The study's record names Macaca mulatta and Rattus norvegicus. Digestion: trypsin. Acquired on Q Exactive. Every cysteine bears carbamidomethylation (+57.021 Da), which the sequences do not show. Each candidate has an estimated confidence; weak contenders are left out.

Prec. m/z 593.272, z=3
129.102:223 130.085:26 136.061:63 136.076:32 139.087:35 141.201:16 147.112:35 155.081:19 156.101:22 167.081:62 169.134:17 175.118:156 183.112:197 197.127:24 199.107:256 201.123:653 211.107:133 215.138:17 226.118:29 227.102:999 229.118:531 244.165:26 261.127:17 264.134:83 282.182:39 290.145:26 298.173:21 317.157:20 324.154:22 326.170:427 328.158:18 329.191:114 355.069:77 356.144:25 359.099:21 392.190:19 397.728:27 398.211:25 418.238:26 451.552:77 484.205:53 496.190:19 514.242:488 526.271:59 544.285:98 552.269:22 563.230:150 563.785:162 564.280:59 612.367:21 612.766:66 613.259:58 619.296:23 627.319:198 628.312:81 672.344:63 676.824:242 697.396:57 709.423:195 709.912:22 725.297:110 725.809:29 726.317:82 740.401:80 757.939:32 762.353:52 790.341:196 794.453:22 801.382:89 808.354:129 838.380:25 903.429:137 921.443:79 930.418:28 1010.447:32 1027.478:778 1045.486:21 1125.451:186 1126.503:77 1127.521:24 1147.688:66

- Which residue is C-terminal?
  R (arginine).

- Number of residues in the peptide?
  15 residues long.

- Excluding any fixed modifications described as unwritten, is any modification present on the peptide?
  Yes, the following: phosphorylation on S12.

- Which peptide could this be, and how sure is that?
  EVVPEVPEEQGS(ph)KDR 99%

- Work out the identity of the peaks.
  227.102 -> int. PE | 1027.478 -> y_9-H3PO4 | 201.123 -> a_2 | 229.118 -> b_2 | 514.242 -> y_9-H3PO4 2+ | 326.170 -> int. VPE | 199.107 -> int. PE-CO | 676.824 -> y_12-H3PO4 2+ | 1125.451 -> y_9 | 175.118 -> y_1 | 563.230 -> y_9 2+ | 211.107 -> b_2-H2O | 544.285 -> y_5-H3PO4 | 801.382 -> y_7-H3PO4 | 612.766 -> y_10 2+ | 672.344 -> y_6-H3PO4 | 484.205 -> int. PEEQ | 725.809 -> y_12 2+ | 930.418 -> y_8-H3PO4 | 290.145 -> y_2 | 418.238 -> y_3 | 356.144 -> int. PEE | 197.127 -> int. VP | 169.134 -> int. VP-CO

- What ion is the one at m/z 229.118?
  m/z 229.118 corresponds to b_2, i.e. the first 2 residues (EV), charge 1+.

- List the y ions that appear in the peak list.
  y1, y2, y3, y9, y10 and y12.

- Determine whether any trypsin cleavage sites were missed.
  1, C-terminal to K13.